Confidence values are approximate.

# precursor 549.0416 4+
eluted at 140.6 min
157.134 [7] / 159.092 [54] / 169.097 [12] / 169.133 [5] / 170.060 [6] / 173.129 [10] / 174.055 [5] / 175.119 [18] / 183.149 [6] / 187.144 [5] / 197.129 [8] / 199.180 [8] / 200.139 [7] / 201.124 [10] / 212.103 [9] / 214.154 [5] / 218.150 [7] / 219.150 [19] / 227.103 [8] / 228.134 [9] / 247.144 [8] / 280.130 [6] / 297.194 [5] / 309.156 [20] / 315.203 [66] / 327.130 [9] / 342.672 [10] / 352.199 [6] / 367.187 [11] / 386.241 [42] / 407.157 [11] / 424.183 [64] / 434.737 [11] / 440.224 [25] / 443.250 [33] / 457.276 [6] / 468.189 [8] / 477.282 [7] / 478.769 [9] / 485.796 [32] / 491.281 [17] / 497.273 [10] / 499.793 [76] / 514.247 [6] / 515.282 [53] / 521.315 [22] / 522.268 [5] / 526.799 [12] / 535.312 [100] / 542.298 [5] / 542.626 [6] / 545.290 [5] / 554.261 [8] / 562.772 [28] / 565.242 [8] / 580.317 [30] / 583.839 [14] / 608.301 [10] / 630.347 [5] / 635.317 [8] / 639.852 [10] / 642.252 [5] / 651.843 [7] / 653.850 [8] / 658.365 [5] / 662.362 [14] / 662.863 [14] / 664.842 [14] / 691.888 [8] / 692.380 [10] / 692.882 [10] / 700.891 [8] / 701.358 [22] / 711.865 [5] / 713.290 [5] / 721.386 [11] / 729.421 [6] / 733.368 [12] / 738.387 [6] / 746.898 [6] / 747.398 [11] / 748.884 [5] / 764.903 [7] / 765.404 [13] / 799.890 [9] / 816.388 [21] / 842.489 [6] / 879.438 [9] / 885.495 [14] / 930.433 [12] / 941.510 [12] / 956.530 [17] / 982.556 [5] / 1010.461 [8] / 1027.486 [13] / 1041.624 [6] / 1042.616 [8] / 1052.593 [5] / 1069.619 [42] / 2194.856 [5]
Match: KFRPELNLAPPNDWEAPAK [99%]
Mods: none | Error: -0.2 ppm | Intensity explained: 61% | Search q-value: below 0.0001 | Neutral mass: 2192.137 Da
Fragment ions: 159.09 is imm W | 169.10 is int(AP) | 200.14 is y2-H2O+ | 201.12 is y2-NH3+ | 212.10 is int(PN) | 218.15 is y2+ | 227.10 is int(PE) | 228.13 is int(LN) | 297.19 is y3-H2O+ | 309.16 is int(PPN) | 315.20 is y3+ | 327.13 is int(PND) | 342.67 is y6-NH3++ | 386.24 is y4+ | 424.18 is int(PPND) | 434.74 is b7-NH3++ | 443.25 is b7++ | 491.28 is b8-NH3++ | 497.27 is y5-H2O+ | 499.79 is b8++ | 514.25 is y9++ | 515.28 is y5+ | 526.80 is b9-NH3++ | 535.31 is b9++ | 554.26 is y10-NH3++ | 562.77 is y10++ | 583.84 is b10++ | 642.25 is int(PNDWE) | 658.37 is b5+ | 701.36 is y6+ | 713.29 is int(PNDWEA) | 738.39 is b13-NH3++ | 746.90 is b13++ | 747.40 is b13++ M+1 | 816.39 is y7+ | 885.50 is b7+ | 930.43 is y8+ | 1010.46 is y9-NH3+ | 1027.49 is y9+ | 1041.62 is a9+ | 1052.59 is b9-NH3+ | 1069.62 is b9+

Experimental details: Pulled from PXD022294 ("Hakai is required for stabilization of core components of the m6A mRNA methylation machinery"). Sample: Drosophila melanogaster. Sample conditions: strain: S2R+; material: cells; genotype: control knockdown (lacZ dsRNA). The enzyme used for digestion was trypsin. Instrument and fragmentation method: Q Exactive Plus, HCD.